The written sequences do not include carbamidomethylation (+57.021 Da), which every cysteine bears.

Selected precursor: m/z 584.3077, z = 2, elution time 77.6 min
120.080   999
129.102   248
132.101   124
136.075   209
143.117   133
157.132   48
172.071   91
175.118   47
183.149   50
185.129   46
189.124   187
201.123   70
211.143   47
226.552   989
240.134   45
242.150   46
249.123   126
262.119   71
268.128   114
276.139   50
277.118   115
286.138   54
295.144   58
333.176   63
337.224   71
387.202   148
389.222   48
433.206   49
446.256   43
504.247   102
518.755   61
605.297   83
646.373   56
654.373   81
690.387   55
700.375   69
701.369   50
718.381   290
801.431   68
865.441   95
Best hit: KM[+15.9949]IDTLFNGL
Est. probability: 99%
Other candidates: n/a
Mods: oxidation on M2
Chemical formula: C52H86N12O16S
Monoisotopic mass: 1166.6005 Da
Mass error: +0.3 ppm
Cleavages seen: 8 of 9
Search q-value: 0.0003
Neutral mass: 1166.601 Da
Explained peaks: y1 132.101; y2 189.124; b2 276.139; b3 389.222; b4 504.247; b5 605.297; b6 718.381; b7 865.441; b9++ 518.755; y3-NH3 286.138; y4-NH3 433.206; b6-H2O 700.375; a6 690.387; internal NG 172.071; internal FN 262.119; imm. F 120.080

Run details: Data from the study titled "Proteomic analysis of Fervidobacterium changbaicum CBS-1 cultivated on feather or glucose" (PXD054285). Sample: Fervidobacterium changbaicum. Sample details: strain: CBS-1; genome: CP026721. Enzymatic digestion was performed using trypsin. Source instrument: Orbitrap Exploris 480.